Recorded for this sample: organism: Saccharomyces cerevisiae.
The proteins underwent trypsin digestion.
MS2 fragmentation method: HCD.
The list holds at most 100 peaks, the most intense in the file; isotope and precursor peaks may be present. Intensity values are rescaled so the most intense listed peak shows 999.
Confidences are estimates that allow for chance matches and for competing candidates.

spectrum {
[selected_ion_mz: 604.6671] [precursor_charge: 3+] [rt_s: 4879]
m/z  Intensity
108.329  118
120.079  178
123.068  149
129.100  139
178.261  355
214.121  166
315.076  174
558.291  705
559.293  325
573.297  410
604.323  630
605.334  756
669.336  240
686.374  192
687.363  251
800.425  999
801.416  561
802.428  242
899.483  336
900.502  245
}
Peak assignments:
ion	m/z
y1-H2O	129.10
y5	558.29
y5 M+1	559.29
b5	573.30
b6	686.37
b7	800.43
b8	899.48
Proposed peptide: RETSVINVIIEPGEQK [90%]
Formula: C78H134N22O27
Monoisotopic mass: 1810.9789 Da
Mass error: +0.3 ppm
Order not fixed by the main ion series: R1-V5, I9-E11, P12-K16